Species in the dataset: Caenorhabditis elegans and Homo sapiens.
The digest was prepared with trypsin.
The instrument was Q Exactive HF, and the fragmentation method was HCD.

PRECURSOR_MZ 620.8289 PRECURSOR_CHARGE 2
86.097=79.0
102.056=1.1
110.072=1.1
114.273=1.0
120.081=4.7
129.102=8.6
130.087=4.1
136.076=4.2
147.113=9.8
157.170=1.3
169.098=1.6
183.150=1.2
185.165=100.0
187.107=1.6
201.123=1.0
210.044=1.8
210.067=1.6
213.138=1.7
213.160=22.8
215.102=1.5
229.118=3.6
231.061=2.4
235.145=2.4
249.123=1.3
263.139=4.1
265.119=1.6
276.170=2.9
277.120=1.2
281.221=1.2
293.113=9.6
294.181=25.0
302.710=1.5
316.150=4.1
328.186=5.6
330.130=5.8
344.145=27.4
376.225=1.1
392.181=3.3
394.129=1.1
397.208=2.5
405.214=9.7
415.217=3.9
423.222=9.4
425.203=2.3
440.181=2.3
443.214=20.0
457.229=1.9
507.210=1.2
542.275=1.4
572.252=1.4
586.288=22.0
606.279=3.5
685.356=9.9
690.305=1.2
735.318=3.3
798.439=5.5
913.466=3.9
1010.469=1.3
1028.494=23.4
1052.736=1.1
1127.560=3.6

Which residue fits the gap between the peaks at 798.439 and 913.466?
The observed gap, 115.027, agrees with the residue mass of aspartate (D), 115.027.

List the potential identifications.
LVDDLVYEFK
Conf.: 99%
Other possibilities: nothing close

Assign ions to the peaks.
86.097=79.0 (imm L/I)
102.056=1.1 (imm E)
110.072=1.1 (n/a)
114.273=1.0 (n/a)
120.081=4.7 (imm F)
129.102=8.6 (y1-H2O)
130.087=4.1 (y1-NH3)
136.076=4.2 (imm Y)
147.113=9.8 (y1)
157.170=1.3 (n/a)
169.098=1.6 (n/a)
183.150=1.2 (n/a)
185.165=100.0 (a2)
187.107=1.6 (int VD-CO)
201.123=1.0 (int DL-CO)
210.044=1.8 (n/a)
210.067=1.6 (n/a)
213.138=1.7 (n/a)
213.160=22.8 (b2)
215.102=1.5 (int VD)
229.118=3.6 (int DL)
231.061=2.4 (int DD)
235.145=2.4 (int VY-CO)
249.123=1.3 (int EF-CO)
263.139=4.1 (int VY)
265.119=1.6 (int YE-CO)
276.170=2.9 (y2-H2O)
277.120=1.2 (int EF)
281.221=1.2 (n/a)
293.113=9.6 (int YE)
294.181=25.0 (y2)
302.710=1.5 (n/a)
316.150=4.1 (n/a)
328.186=5.6 (b3)
330.130=5.8 (int VDD)
344.145=27.4 (int DDL)
376.225=1.1 (int LVY)
392.181=3.3 (int VYE)
394.129=1.1 (n/a)
397.208=2.5 (n/a)
405.214=9.7 (y3-H2O)
415.217=3.9 (a4)
423.222=9.4 (y3)
425.203=2.3 (b4-H2O)
440.181=2.3 (int YEF)
443.214=20.0 (b4)
457.229=1.9 (n/a)
507.210=1.2 (n/a)
542.275=1.4 (n/a)
572.252=1.4 (n/a)
586.288=22.0 (y4)
606.279=3.5 (n/a)
685.356=9.9 (y5)
690.305=1.2 (n/a)
735.318=3.3 (n/a)
798.439=5.5 (y6)
913.466=3.9 (y7)
1010.469=1.3 (n/a)
1028.494=23.4 (y8)
1052.736=1.1 (n/a)
1127.560=3.6 (y9)

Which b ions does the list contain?
b2, b3 and b4.

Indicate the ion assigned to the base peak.
m/z 185.165, ion a2, the first 2 residues (LV), charge 1+, minus CO.